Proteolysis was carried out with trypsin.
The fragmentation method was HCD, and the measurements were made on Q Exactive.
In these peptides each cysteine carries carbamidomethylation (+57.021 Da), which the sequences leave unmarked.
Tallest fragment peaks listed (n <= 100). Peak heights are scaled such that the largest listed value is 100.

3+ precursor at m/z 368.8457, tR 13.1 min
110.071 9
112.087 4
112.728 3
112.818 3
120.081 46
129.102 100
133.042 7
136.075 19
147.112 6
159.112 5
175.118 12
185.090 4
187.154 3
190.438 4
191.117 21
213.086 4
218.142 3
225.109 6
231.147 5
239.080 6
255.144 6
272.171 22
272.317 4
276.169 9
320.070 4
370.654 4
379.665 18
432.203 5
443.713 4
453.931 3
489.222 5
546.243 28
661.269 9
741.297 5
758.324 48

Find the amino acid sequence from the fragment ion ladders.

Precursor at m/z 368.8457 and 3+, hence neutral mass 1103.515 Da.

y ladder, starting at 19.018 for water plus a proton, read from the C-terminus:
y1 175.118: +156.100 = R
y2 272.171: +97.053 = P
y3 432.203: +160.032 = C(+57.02)
y4 489.222: +57.019 = G
y5 546.243: +57.021 = G
y6 661.269: +115.026 = D
y7 758.324: +97.055 = P
From the end of the y ladder to the whole peptide (MH+): 346.20 = a stretch that the mass alone does not identify

Together the steps give <346.20>PDGGCPR, with each open stretch written as its mass.

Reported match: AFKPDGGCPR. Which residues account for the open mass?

- AFK: calculated 346.200, observed 346.20
Total: 1103.518 Da calculated, 1103.515 Da from the precursor.

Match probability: 99%
Ion assignments:
* 112.087 = immonium R-NH3
* 120.081 = immonium F
* 133.042 = immonium C(cam)
* 175.118 = y1
* 185.090 = int. PD-CO
* 191.117 = a2
* 213.086 = int. PD
* 255.144 = y2-NH3
* 272.171 = y2
* 276.169 = int. FK
* 379.665 = y7^2
* 432.203 = y3
* 443.713 = y8^2
* 489.222 = y4
* 546.243 = y5
* 661.269 = y6
* 741.297 = y7-NH3
* 758.324 = y7